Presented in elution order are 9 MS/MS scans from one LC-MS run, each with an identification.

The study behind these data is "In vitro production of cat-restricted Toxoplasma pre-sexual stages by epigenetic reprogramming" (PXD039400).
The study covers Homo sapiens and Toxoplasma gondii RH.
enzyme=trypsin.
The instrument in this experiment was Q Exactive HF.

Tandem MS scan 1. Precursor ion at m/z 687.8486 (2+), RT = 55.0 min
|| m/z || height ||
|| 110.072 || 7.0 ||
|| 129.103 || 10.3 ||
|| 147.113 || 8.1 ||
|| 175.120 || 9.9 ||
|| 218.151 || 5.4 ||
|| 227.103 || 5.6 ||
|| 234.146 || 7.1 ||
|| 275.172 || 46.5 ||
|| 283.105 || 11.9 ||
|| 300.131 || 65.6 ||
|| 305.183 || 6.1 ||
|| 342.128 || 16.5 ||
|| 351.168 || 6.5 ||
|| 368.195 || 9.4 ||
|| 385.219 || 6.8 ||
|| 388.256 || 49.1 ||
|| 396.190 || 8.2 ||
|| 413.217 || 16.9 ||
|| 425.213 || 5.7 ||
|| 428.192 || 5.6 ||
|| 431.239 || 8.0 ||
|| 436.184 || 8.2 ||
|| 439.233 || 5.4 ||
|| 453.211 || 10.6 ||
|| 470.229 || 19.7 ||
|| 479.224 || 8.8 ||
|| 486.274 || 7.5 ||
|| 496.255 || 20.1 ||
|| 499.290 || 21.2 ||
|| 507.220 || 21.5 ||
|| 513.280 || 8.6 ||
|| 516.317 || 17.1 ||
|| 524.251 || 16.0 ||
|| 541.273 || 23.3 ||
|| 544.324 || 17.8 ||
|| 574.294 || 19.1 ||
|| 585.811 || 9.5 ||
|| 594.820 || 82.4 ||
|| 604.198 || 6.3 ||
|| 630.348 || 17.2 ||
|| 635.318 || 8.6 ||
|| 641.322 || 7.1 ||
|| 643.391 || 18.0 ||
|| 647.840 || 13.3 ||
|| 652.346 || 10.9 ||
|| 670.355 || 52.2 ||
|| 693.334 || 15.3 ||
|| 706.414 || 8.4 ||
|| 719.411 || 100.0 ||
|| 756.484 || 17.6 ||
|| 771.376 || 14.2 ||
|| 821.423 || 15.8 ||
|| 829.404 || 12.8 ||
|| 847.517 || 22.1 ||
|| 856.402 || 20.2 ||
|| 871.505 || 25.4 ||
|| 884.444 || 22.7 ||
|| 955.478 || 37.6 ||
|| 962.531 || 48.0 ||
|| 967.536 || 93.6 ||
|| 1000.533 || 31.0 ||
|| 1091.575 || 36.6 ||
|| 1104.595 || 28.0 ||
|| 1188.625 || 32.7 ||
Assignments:
147.11,y1
234.15,y2
305.18,y3
719.41,y7
962.53,y9
1091.58,y10
1188.63,y11
594.82,y11 2+
479.22,b9 2+
129.10,y1-H2O
585.81,y11-H2O 2+
342.13,int PED
470.23,int PEDK
486.27,int PGFLA
Likeliest peptide: DAPEDKPGFLASK
Estimated confidence: high
Other contenders: none found

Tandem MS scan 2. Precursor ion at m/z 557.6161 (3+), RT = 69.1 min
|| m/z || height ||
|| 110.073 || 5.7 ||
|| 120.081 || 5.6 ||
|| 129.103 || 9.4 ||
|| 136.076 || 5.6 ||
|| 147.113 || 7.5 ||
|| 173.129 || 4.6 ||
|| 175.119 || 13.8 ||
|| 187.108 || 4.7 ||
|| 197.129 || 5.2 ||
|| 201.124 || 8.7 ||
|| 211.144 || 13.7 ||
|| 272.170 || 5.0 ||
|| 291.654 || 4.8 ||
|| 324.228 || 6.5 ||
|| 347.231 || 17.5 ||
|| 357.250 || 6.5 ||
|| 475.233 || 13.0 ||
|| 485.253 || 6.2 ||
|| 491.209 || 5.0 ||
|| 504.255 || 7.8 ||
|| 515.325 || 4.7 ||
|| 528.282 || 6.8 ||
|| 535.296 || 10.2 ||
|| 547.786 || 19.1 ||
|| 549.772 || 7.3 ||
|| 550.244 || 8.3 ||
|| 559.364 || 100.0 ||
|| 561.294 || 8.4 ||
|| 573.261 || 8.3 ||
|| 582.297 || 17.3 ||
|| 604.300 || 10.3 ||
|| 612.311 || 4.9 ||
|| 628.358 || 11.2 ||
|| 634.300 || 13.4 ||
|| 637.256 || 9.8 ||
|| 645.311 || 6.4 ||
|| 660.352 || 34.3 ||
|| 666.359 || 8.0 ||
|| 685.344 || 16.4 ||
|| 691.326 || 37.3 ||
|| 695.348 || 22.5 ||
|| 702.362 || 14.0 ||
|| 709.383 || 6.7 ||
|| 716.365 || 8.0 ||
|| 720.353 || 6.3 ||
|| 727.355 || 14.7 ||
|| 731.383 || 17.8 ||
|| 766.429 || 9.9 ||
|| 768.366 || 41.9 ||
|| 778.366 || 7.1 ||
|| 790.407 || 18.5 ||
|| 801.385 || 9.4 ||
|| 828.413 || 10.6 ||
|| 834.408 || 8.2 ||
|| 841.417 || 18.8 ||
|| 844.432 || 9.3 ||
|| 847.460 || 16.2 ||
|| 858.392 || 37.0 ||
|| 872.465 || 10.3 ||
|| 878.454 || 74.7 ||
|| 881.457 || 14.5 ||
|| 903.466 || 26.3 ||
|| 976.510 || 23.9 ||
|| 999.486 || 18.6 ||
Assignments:
147.11,y1
491.21,y4
604.30,y5
691.33,y6
790.41,y7
903.47,y8
768.37,b7
881.46,b8
129.10,y1-H2O
685.34,y12-H2O 2+
582.30,b11-NH3 2+
Likeliest peptide: DAPNRVDIVSLDDNK
Estimated confidence: fairly high
Other contenders: none found

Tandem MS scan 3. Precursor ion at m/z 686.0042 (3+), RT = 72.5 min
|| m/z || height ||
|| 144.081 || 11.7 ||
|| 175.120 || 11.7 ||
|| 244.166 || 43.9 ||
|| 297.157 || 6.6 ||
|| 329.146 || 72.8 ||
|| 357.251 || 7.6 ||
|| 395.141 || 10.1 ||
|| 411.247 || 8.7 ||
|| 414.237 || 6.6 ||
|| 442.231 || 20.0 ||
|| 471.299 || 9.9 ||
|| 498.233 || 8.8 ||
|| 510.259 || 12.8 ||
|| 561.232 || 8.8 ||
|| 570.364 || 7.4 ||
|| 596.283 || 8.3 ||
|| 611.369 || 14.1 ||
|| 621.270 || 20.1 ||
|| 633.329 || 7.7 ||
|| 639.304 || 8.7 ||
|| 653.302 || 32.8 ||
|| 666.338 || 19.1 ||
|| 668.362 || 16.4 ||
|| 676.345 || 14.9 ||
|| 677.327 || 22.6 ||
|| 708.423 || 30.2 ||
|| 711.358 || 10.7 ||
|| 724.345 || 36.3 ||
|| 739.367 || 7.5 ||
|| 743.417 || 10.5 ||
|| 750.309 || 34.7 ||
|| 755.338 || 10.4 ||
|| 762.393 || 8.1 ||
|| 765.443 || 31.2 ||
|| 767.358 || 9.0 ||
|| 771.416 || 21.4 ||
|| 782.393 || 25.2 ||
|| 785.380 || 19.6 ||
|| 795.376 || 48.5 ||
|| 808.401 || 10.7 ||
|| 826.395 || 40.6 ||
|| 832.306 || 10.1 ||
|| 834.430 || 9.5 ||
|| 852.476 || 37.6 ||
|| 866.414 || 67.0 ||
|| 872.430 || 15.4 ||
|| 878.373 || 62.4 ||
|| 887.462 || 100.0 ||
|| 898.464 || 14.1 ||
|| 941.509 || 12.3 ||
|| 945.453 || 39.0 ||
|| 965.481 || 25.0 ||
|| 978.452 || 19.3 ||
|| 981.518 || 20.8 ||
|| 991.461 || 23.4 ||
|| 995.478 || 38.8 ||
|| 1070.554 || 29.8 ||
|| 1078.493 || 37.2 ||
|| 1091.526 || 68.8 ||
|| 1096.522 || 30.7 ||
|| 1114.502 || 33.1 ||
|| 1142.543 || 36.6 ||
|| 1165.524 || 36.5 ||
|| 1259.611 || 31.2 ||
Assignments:
175.12,y1
596.28,y6
653.30,y7
724.35,y8
795.38,y9
866.41,y10
1091.53,y12
561.23,b5
755.34,b7
965.48,b9
297.16,int PQA
Likeliest peptide: M[+15.9949]LQDGPPPLPQAAAGGGSGYR
Estimated confidence: fairly high
Other contenders: none found

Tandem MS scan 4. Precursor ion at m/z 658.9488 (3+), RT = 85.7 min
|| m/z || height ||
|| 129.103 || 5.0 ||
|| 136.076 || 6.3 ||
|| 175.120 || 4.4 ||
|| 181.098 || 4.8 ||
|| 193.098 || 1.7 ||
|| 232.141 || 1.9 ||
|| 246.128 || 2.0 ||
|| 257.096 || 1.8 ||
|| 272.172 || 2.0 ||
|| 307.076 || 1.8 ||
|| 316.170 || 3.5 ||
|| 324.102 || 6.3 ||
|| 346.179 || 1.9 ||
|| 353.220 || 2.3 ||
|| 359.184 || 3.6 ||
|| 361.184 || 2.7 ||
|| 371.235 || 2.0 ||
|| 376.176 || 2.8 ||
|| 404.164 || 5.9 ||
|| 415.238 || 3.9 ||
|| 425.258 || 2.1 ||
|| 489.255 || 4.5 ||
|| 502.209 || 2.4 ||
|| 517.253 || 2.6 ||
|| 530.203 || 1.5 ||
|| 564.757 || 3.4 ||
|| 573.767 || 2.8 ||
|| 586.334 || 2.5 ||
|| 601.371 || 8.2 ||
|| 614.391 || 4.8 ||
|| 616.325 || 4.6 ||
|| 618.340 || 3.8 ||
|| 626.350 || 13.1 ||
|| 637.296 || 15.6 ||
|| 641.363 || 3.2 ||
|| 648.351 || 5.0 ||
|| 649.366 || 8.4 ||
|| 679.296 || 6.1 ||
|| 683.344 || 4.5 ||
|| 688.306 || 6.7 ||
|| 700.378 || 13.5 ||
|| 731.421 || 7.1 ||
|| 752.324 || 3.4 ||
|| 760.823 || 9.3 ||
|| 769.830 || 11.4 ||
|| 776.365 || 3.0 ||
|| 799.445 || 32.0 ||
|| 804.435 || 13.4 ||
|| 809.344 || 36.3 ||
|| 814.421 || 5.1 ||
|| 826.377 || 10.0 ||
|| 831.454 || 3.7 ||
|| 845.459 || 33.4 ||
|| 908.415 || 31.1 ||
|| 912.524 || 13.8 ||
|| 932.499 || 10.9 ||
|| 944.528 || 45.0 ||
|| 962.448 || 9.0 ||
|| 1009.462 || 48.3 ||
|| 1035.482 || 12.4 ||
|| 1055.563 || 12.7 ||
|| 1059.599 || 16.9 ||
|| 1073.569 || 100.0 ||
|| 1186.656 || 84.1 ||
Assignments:
175.12,y1
232.14,y2
361.18,y3
181.10,y3 2+
637.30,y5
752.32,y6
809.34,y7
908.42,y8
1009.46,y9
573.77,y10 2+
688.31,y13 2+
769.83,y14 2+
826.38,y15 2+
324.10,b2
564.76,y10-H2O 2+
679.30,y13-H2O 2+
760.82,y14-H2O 2+
136.08,imm Y
Likeliest peptide: YC[+57.0215]LYGDGHTVGDFEEGR
Estimated confidence: high
Other contenders: none found

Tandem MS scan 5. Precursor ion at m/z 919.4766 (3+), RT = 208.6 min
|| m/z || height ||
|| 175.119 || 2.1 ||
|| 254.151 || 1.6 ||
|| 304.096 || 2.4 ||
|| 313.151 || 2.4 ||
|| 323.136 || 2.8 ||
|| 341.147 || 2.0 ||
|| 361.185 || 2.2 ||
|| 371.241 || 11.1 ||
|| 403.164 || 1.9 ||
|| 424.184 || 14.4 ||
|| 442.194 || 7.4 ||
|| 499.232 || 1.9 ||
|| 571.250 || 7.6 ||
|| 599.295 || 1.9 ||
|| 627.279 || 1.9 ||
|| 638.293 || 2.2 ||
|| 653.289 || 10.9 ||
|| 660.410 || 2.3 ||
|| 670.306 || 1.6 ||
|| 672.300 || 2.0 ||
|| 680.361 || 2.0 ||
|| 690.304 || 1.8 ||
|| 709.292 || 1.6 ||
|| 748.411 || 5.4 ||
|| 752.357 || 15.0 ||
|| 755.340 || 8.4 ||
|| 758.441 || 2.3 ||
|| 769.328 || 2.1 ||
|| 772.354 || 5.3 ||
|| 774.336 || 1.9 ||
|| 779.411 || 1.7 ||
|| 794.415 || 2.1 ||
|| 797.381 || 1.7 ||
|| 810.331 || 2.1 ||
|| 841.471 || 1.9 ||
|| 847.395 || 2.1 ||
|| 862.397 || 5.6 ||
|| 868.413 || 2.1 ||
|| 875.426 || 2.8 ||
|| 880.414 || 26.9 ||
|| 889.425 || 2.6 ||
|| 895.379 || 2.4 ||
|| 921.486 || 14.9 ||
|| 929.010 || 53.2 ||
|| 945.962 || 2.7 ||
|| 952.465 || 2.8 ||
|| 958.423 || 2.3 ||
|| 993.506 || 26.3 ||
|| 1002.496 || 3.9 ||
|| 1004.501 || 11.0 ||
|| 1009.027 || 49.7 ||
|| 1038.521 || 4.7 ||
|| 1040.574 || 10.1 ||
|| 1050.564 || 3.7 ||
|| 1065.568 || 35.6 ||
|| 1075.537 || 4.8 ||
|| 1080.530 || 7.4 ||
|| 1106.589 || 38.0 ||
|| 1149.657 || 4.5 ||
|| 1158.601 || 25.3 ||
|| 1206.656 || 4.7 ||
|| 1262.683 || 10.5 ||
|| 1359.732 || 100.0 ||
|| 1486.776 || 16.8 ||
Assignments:
175.12,y1
371.24,y3
1149.66,y11
929.01,y17 2+
1009.03,y18 2+
1065.57,y19 2+
1158.60,y20 2+
313.15,b4
627.28,b6
424.18,b5-NH3
599.30,a6
499.23,int PSQW
Likeliest peptide: GAPSQWIC[+57.0215]PPPEMRPPGTVLVDPVR
Estimated confidence: fairly high
Other contenders: none found

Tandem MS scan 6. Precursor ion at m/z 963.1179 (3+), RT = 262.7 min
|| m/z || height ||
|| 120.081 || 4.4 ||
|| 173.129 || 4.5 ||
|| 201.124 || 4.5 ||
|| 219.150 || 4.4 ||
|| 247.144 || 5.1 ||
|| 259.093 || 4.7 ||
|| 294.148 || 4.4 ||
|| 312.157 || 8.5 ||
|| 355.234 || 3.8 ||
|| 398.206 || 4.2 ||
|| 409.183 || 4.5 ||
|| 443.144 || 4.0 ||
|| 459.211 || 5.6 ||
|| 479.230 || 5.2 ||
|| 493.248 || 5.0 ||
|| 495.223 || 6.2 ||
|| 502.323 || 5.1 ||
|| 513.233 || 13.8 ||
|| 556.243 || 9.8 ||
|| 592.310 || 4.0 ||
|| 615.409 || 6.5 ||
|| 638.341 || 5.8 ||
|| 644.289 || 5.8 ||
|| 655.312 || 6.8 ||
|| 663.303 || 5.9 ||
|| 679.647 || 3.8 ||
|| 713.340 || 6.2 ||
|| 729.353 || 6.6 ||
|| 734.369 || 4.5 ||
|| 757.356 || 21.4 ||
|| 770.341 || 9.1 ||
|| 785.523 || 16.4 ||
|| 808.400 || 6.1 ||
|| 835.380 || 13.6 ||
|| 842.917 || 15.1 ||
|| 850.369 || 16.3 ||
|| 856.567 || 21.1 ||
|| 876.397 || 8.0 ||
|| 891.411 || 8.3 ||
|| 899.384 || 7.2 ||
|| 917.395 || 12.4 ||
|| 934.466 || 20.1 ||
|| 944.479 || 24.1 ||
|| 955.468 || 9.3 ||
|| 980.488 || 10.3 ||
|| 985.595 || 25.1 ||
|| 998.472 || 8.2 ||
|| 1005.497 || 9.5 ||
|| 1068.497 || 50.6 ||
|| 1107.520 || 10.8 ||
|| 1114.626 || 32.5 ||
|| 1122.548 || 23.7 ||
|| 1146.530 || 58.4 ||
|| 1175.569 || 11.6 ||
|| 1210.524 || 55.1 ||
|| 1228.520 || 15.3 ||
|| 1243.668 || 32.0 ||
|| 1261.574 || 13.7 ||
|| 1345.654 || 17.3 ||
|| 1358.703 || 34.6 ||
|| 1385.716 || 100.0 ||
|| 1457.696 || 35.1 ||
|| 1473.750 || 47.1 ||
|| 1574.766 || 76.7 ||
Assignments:
294.15,y2
556.24,y4
655.31,y5
770.34,y6
899.38,y7
1210.52,y10
247.14,b2
1122.55,b10
835.38,y7-CH4SO
1146.53,y10-CH4SO
479.23,b4-H2O
592.31,b5-H2O
219.15,a2
120.08,imm F
Likeliest peptide: VFYSLPDGKDPFPVDPDVEDVFDM[+15.9949]K
Estimated confidence: fairly high
Other contenders: none found

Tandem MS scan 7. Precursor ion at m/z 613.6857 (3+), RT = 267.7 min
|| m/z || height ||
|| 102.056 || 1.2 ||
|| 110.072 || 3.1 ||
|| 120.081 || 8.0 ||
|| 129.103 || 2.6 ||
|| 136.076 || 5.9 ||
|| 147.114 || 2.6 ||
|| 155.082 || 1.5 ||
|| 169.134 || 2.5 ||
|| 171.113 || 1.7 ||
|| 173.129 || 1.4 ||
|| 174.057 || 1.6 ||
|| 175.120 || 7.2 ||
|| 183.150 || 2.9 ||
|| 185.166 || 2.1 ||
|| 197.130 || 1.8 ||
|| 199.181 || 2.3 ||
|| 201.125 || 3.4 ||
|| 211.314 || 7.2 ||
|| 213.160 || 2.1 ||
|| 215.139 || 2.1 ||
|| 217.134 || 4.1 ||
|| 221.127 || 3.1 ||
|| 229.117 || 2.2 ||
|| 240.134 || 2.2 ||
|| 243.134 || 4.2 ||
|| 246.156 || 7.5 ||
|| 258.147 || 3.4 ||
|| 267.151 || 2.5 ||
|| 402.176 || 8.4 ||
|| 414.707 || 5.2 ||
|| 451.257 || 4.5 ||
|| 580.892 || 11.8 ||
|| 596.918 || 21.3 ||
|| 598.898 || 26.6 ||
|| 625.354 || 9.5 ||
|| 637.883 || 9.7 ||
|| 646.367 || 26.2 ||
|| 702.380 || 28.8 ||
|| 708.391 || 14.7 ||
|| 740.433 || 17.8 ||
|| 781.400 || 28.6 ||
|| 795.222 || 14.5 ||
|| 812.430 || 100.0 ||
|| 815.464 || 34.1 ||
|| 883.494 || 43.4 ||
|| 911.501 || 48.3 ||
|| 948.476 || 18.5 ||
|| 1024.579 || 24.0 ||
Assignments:
175.12,y1
246.16,y2
702.38,y6
815.46,y7
812.43,b7
911.50,b8
1024.58,b9
625.35,b11-NH3 2+
185.17,int VL-CO
201.13,int EV-CO
213.16,int VL
215.14,int IE-CO
229.12,int EV
243.13,int IE
102.06,imm E
Likeliest peptide: RVLQEADVIIEVLDAR
Estimated confidence: fairly high
Other contenders: none found

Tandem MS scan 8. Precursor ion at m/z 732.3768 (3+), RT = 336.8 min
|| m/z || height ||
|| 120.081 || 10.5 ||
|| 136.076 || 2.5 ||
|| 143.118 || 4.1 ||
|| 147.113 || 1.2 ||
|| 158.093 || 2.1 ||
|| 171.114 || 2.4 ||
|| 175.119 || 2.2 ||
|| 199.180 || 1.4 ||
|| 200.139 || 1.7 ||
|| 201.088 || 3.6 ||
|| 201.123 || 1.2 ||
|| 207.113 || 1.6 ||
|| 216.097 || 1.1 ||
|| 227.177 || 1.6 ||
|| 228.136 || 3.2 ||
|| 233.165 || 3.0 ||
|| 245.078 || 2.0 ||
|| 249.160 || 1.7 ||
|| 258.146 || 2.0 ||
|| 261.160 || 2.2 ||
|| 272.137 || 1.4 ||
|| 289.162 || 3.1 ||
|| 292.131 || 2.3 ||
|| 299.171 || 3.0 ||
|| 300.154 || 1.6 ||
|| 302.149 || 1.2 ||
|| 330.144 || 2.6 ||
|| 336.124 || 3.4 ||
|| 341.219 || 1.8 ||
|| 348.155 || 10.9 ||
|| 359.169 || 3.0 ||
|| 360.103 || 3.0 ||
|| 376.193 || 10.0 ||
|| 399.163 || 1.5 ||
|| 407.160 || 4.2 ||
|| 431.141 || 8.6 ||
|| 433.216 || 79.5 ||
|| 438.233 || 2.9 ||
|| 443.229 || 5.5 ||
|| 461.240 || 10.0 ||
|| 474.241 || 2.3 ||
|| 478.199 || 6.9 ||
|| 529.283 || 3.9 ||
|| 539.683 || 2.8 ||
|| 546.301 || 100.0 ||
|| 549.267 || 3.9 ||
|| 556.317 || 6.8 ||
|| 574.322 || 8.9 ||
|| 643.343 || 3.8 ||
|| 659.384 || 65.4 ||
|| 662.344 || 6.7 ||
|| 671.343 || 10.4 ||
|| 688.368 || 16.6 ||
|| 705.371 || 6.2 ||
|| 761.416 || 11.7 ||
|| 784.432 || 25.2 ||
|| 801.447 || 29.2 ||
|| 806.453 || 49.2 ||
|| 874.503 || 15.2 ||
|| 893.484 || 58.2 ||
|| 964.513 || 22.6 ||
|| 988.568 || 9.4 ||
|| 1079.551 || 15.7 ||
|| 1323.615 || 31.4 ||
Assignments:
175.12,y1
289.16,y3
376.19,y4
433.22,y5
546.30,y6
659.38,y7
806.45,y8
893.48,y9
964.51,y10
1079.55,y11
1323.62,y13
201.09,b2
348.16,b3
461.24,b4
574.32,b5
688.37,b6
801.45,b7
158.09,y1-NH3
272.14,y3-NH3
359.17,y4-NH3
330.14,b3-H2O
443.23,b4-H2O
556.32,b5-H2O
671.34,b6-NH3
784.43,b7-NH3
143.12,int LG-CO
171.11,int LG
199.18,int IL-CO
200.14,int LN-CO
227.18,int IL
228.14,int LN
233.17,int FI-CO
245.08,int DE
258.15,int LGS
261.16,int FI
299.17,int NIA
300.15,int IAD
341.22,int ILN
360.10,int DED
431.14,int ADED
120.08,imm F
Likeliest peptide: EAFILNIADEDASFILGSGGR
Estimated confidence: fairly high
Other contenders: none found

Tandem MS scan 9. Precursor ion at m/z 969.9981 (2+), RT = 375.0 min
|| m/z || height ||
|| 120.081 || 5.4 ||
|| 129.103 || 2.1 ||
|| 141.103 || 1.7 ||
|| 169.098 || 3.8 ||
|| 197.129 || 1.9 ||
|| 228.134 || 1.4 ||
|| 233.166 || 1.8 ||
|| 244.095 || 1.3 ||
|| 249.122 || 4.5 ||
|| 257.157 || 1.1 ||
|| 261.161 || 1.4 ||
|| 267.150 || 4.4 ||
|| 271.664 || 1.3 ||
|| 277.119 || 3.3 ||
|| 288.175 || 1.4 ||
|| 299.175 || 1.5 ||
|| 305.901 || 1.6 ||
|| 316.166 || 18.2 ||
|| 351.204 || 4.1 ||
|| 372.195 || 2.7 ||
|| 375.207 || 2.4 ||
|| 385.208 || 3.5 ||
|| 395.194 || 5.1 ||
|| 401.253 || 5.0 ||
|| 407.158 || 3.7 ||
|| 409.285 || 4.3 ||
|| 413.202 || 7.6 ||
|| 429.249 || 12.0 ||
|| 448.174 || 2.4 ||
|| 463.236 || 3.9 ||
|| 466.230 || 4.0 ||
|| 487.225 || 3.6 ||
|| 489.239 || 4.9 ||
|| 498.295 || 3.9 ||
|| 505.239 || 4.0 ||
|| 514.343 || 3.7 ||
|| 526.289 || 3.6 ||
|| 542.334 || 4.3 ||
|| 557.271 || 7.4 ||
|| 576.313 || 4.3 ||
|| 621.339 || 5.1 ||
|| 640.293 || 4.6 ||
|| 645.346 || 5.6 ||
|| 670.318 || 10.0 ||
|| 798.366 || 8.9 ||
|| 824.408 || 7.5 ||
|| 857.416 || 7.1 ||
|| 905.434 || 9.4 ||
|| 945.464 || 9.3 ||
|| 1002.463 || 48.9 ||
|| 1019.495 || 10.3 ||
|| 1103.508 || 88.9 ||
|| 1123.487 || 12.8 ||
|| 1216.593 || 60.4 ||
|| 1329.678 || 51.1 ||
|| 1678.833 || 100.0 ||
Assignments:
351.20,y3
466.23,y4
670.32,y6
798.37,y7
945.46,y8
1002.46,y9
1103.51,y10
1216.59,y11
1329.68,y12
463.24,b4
267.15,a2
141.10,int PA-CO
169.10,int PA
233.17,int FL-CO
261.16,int FL
316.17,int FPA
429.25,int PAFL
542.33,int PAFLL
120.08,imm F
Likeliest peptide: FFPAFLLTGFQGFDGKF
Estimated confidence: high
Other contenders: none found